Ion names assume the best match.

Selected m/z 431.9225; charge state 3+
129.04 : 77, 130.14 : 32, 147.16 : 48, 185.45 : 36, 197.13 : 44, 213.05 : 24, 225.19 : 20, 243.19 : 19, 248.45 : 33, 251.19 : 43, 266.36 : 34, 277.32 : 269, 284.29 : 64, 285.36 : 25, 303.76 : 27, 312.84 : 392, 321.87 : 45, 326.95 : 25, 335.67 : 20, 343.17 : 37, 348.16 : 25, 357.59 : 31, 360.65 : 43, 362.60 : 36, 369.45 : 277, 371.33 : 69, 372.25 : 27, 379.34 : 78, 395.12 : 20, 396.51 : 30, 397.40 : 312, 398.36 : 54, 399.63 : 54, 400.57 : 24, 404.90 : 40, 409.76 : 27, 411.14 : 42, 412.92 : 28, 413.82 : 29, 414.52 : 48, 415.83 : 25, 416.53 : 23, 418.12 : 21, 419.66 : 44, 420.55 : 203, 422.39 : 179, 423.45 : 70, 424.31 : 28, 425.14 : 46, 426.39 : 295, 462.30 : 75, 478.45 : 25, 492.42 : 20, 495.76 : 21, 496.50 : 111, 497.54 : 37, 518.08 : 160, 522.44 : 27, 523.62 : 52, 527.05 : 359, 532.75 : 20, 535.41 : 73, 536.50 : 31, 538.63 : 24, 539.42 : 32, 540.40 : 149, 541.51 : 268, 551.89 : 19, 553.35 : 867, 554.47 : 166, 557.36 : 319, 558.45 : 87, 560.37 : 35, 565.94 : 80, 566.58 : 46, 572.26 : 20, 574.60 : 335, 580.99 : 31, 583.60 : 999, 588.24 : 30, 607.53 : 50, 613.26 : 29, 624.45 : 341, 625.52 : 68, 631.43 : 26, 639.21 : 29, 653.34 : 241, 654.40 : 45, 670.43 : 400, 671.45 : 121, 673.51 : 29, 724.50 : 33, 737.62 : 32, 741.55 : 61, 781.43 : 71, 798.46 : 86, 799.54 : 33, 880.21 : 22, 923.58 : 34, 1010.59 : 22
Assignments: {"147.16": "y1", "225.19": "b2-NH3", "277.32": "y5^2", "284.29": "y2", "312.84": "y6^2", "369.45": "y7^2", "379.34": "y3-H2O", "397.40": "y3", "398.36": "y3 M+1", "462.30": "y9^2", "496.50": "y4", "497.54": "y4 M+1", "518.08": "y10-H2O^2", "527.05": "y10^2", "535.41": "y5-H2O", "536.50": "y5-H2O M+1", "540.40": "b5-NH3", "553.35": "y5", "554.47": "y5 M+1", "557.36": "b5", "558.45": "b5 M+1", "574.60": "b11^2", "583.60": "y11^2", "624.45": "y6", "625.52": "y6 M+1", "670.43": "b6", "671.45": "b6 M+1", "741.55": "b7", "798.46": "b8", "799.54": "b8 M+1", "923.58": "y9", "1010.59": "b10"}
Possible sequences:
1. KIEGELAGVLHK	99%
Modifications: none
Elemental formula: C58H100N16O17
Theoretical neutral mass: 1292.7452 Da
Precursor mass error: +0.3 ppm
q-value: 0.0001
Observed mass: 1292.746 Da
Order taken from the database: G4-E5

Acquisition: The study's record names Bathymodiolus thermophilus and Bathymodiolus azoricus. The sample: material: gill tissue. Protease for the digest: trypsin. Fragment m/z values are accurate only to about 0.5.